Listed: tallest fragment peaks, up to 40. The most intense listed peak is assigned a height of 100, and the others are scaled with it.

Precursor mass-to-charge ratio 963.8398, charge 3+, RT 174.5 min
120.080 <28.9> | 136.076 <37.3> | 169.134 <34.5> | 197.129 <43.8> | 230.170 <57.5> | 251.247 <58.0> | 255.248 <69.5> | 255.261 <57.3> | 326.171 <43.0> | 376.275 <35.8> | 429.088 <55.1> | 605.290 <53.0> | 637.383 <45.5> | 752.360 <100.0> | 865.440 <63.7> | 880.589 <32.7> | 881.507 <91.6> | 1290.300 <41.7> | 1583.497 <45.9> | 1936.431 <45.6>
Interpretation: (+229.16)-AGSC(+57.02)FINNYNITPVEVPFGGFK(+229.16) 0.90
Modifications: a TMT 6/10/11-plex tag on the N-terminus, carbamidomethylation on C4 and a TMT 6/10/11-plex tag on K22 | Monoisotopic mass: 2888.4937 Da | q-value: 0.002 | Source protein: Aldehyde dehydrogenase 9 family, member A1b (A0A3Q2CZ46) | Protein's organism: Cyprinodon variegatus | Stretches of unproven order: A1-C4, N7-V16, P17-F18, G19-F21
Matched peaks: b5 (752.360), y6 (881.507), b6 (865.440), intact tag (230.170), b4 (605.290), y4 (637.383), internal PV (197.129), internal PVE (326.171), immonium Y (136.076), y1 (376.275), internal PV-CO (169.134), immonium F (120.080)

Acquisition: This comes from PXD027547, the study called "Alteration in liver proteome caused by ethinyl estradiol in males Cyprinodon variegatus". Material from Cyprinodon variegatus was analysed. Experimental condition: run type: fraction series; material: liver; sex: male; TMT mix: 5 ethinyl estradiol 100 ng/L pools and 5 solvent control (DMSO) pools; time: 7 days exposure. Digest: trypsin. The data come from LTQ Orbitrap Elite.